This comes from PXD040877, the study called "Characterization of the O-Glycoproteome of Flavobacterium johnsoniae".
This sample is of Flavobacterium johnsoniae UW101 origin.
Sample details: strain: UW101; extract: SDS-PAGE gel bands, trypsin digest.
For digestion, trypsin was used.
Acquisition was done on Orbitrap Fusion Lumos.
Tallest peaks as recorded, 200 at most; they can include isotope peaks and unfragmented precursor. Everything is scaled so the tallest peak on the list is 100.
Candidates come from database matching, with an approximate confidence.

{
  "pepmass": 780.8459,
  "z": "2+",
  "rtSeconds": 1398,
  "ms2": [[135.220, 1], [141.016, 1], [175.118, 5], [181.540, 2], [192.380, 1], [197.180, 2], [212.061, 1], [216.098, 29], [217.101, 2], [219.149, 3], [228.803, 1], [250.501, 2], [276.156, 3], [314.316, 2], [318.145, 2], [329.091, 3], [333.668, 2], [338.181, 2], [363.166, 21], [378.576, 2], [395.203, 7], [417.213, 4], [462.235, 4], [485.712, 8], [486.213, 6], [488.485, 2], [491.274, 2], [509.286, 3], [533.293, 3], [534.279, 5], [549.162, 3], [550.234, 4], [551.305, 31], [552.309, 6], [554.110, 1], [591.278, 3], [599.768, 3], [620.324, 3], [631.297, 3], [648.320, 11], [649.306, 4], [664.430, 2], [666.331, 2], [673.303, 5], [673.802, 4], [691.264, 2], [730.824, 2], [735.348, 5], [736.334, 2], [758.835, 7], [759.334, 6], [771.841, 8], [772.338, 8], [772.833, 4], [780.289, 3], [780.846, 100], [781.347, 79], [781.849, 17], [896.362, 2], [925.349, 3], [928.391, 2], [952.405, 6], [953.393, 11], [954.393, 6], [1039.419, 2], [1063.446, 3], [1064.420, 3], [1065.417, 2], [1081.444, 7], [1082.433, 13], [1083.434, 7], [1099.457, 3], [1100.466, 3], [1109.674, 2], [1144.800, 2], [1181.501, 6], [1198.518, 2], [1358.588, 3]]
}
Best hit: TNFVEGC[+57.0215]SN[+0.9840]GRYR
Probability: 0.99
Modified residues: carbamidomethylation on C7 and deamidation on N9 | Monoisotopic mass: 1559.6787 Da | Precursor mass error: -0.9 ppm | Intensity explained: 80% | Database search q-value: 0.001 | Organism: Flavobacterium johnsoniae | Order not shown by the fragments: T1-N2, G6-S8, G10-R11
Peak assignments: [(175.12, "y(1)"), (216.10, "b(2)"), (217.10, "b(2) M+1"), (338.18, "y(2)"), (363.17, "b(3)"), (462.24, "b(4)"), (485.71, "y(8)++"), (486.21, "y(8)++ M+1"), (533.29, "y(4)-H2O"), (534.28, "y(4)-NH3"), (550.23, "y(9)++"), (551.31, "y(4)"), (552.31, "y(4) M+1"), (591.28, "b(5)"), (599.77, "y(10)++"), (649.31, "y(5)-NH3"), (666.33, "y(5)"), (673.30, "y(11)++"), (673.80, "y(11)++ M+1"), (735.35, "y(6)-H2O"), (736.33, "y(6)-NH3"), (771.84, "p-H2O++"), (772.34, "p-NH3++"), (772.83, "p-NH3++ M+1"), (780.85, "p++"), (781.35, "p++ M+1"), (781.85, "p++ M+2"), (896.36, "y(7)-NH3"), (952.41, "y(8)-H2O"), (953.39, "y(8)-NH3"), (954.39, "y(8)-NH3 M+1"), (1081.44, "y(9)-H2O"), (1082.43, "y(9)-NH3"), (1083.43, "y(9)-NH3 M+1"), (1099.46, "y(9)"), (1100.47, "y(9) M+1"), (1181.50, "y(10)-NH3"), (1198.52, "y(10)")]